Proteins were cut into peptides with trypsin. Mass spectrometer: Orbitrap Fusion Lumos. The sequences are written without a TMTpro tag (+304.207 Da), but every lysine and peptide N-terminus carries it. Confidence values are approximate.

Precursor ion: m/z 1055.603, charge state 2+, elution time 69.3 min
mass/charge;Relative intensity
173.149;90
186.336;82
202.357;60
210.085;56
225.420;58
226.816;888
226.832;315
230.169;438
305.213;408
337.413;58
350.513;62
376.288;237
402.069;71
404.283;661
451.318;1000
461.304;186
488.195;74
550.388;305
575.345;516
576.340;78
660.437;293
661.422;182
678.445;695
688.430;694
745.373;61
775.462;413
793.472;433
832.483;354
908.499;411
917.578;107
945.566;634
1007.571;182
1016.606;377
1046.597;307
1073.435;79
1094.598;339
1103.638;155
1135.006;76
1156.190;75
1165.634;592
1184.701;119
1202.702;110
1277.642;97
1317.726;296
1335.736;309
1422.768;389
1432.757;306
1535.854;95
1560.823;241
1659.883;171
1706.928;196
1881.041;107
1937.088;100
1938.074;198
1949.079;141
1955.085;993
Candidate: VGNISGIASVDDQVK (0.99)
Chemical formula: C79[13C]14H158N20[15N]4O30
Explained intensity: 73%
Cleavages seen: 14 of 14
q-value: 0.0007
Peptide ends: one end was not made by the enzyme
Order not fixed by the main ion series: none
Labelled peaks: y1 = 451.318, y2 = 550.388, y3 = 678.445, y4 = 793.472, y5 = 908.499, y6 = 1007.571, y7 = 1094.598, y8 = 1165.634, y10 = 1335.736, y11 = 1422.768, y12 = 1535.854, y14 = 1706.928, b1 = 404.283, b2 = 461.304, b3 = 575.345, b4 = 688.430, b5 = 775.462, b6 = 832.483, b7 = 945.566, b8 = 1016.606, b9 = 1103.638, b10 = 1202.702, b11 = 1317.726, b12 = 1432.757, b13 = 1560.823, b14 = 1659.883, y3-H2O = 660.437, y3-NH3 = 661.422, b10-H2O = 1184.701, a1 = 376.288, a7 = 917.578, precursor-H2O^2 = 1046.597, tag ion = 305.213